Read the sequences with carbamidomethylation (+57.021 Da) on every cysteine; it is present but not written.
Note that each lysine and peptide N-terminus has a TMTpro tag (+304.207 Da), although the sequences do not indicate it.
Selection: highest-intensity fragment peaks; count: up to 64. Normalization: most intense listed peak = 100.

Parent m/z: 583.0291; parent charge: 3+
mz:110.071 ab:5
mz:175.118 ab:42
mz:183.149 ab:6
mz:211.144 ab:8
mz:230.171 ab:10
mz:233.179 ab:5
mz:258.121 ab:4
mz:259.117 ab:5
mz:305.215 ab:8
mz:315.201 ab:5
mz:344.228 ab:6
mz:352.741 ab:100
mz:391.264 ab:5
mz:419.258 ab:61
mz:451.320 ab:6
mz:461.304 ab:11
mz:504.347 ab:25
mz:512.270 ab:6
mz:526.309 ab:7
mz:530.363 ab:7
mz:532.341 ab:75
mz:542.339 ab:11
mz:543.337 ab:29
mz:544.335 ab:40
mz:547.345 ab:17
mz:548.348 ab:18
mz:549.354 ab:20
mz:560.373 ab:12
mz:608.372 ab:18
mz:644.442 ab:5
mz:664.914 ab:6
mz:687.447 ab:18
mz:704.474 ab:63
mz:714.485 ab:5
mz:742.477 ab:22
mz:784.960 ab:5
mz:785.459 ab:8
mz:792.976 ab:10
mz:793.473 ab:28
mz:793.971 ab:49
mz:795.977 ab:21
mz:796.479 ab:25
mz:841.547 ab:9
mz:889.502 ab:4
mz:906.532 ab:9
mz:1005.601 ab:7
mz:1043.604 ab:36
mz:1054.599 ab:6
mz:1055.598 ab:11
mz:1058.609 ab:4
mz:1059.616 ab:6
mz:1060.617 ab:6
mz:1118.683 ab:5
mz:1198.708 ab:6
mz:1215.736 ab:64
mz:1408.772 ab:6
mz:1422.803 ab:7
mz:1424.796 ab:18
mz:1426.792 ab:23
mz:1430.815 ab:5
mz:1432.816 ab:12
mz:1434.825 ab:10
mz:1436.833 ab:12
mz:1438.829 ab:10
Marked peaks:
175.118 y1 +R
704.474 y3 +PK
352.741 y3++
906.532 y5 +SD
1005.601 y6 +V
1118.683 y7 +L
1215.736 y8 +P
608.372 y8++
664.914 y9++ +I
419.258 b1 +N
532.341 b2 +I
742.477 b4 +PL
841.547 b5 +V
1043.604 b7 +SD
687.447 y3-NH3
344.228 y3-NH3++
889.502 y5-NH3
1198.708 y8-NH3
391.264 a1
504.347 a2
714.485 a4
183.149 int IP-CO
211.144 int IP
512.270 int PLVSD
530.363 int PK
305.215 whole tag
First choice: NIPLVSDPKR [firm]
Mods: only the fixed ones; Calculated monoisotopic mass: 1746.0649 Da; Mass error: +0.3 ppm; Intensity explained: 56%; Bond coverage: 7 of 9; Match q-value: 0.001; Protein match: Peroxiredoxin-1 (PRDX1, Q06830); Species: Homo sapiens

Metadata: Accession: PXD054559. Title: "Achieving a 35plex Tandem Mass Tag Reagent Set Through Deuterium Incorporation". The sample originates from Homo sapiens. Sample conditions: material: cells. Proteolysis was carried out with trypsin. For these spectra the fragmentation method was HCD.